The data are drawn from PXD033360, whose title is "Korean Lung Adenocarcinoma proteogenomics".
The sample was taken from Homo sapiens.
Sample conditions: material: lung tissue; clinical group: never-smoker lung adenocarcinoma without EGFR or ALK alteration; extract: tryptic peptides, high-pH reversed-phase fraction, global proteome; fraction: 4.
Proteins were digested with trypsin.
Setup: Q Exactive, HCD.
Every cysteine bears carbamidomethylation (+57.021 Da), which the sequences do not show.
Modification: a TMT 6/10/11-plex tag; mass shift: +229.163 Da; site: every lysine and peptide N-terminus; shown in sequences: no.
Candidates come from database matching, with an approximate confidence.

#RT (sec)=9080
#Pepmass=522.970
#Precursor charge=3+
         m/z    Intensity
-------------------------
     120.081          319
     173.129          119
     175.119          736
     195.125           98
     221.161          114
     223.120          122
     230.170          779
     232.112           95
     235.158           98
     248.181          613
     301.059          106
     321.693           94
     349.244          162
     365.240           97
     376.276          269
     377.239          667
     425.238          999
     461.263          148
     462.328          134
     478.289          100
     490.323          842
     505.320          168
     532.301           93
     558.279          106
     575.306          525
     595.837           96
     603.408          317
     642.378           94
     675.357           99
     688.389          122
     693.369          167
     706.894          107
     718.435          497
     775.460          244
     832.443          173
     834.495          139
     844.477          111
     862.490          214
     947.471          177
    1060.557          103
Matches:
#1 FLLDGSINFRR	0.99
PTMs: only the fixed ones
Formula: C69[13C]4H116N19[15N]O18
Explained intensity: 74%
Protein match: Collagen alpha-3(VI) chain (COL6A3, P12111)
Protein positions: 1642-1652
Taxon: Homo sapiens
Stretches of unproven order: I7-N8, F9-R10
Annotation: 120.081 imm(F), 175.119 y1, 230.170 tag ion, 349.244 a1, 377.239 b1, 425.238 y7++, 461.263 y3-NH3, 462.328 a2, 478.289 y3, 490.323 b2, 575.306 y4-NH3, 595.837 y10++, 603.408 b3, 688.389 y5-NH3, 718.435 b4, 775.460 b5, 832.443 y7-NH3, 834.495 a6, 844.477 b6-H2O, 862.490 b6, 947.471 y8-NH3, 1060.557 y9-NH3